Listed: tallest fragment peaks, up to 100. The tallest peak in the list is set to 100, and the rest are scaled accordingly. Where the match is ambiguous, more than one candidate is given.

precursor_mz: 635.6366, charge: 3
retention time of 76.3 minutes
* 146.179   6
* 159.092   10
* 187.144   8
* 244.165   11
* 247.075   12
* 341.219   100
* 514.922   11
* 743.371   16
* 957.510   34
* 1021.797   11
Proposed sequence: MDEVTADSVTLSWEPPK [0.90]
Modified residues: none
Theoretical neutral mass: 1903.8873 Da
Error: +0.3 ppm
Cleavages seen: 5 of 16
Stretches of unproven order: M1-D2, E3-V9, T10-L11, S12-E14, P16-K17
Explained peaks:
159.09	Imm-W
244.17	y2
247.08	b2
341.22	y3
743.37	y6
957.51	y8

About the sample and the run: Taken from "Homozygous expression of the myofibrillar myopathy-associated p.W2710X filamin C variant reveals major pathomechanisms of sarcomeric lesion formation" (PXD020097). Organism of origin: Mus musculus. Sample details: material: soleus muscle fiber sarcoplasm, laser-microdissected; extract: tryptic digest. The peptides come from proteins digested with trypsin. MS/MS acquired on Q Exactive.